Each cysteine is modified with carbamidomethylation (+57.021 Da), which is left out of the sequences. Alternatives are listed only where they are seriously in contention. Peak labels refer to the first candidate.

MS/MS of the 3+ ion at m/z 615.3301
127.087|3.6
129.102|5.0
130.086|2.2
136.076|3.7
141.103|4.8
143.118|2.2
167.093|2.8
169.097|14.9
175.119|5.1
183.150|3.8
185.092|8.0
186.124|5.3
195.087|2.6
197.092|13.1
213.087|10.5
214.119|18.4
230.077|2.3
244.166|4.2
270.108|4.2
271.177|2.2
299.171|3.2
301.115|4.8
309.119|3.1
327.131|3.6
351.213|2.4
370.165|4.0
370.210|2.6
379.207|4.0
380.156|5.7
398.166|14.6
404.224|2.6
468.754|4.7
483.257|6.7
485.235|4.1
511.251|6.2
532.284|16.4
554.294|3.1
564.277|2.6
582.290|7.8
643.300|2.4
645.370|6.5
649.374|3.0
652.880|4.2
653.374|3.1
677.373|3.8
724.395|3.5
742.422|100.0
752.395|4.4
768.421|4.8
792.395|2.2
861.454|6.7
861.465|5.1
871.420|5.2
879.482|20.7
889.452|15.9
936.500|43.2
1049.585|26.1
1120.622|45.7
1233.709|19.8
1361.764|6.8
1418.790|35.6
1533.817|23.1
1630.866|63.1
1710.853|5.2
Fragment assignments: 175.119: y1 +R, 404.224: y4 +TGA, 532.284: y6 +GA, 645.370: y7 +L, 742.422: y8 +P, 879.482: y9 +H, 936.500: y10 +G, 468.754: y10²⁺, 1049.585: y11 +L, 1120.622: y12 +A, 1233.709: y13 +I, 652.880: y14²⁺ +A, 1361.764: y15 +G, 1418.790: y16 +G, 1533.817: y17 +D, 1630.866: y18 +P, 214.119: b2 +VN, 861.465: y9-H2O, 197.092: b2-NH3, 186.124: a2, 167.093: GH-CO internal, 185.092: PD-CO internal, 195.087: GH internal, 213.087: PD internal, 230.077: DGG internal, 270.108: PDG internal, 299.171: GGAI internal, 301.115: DGGA internal, 327.131: NPD internal, 379.207: ALGH internal, 398.166: PDGGA internal, 511.251: PDGGAI internal
Best hit: VNPDGGAIALGHPLGATGAR (0.99)
Modifications: none
Formula: C79H130N26O25
Theoretical neutral mass: 1842.9700 Da
Precursor mass error: -0.9 ppm
Cleavages seen: 15 of 19
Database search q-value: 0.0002
Observed mass: 1842.968 Da

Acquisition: Origin (species): Verticillium dahliae JR2. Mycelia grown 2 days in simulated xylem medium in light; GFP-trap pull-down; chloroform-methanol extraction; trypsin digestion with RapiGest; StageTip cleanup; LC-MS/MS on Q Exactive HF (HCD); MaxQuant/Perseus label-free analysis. Digested with trypsin. The measurements were made on Q Exactive HF. Fragment m/z values are singly charged equivalents where a charge could be assigned, and as recorded otherwise.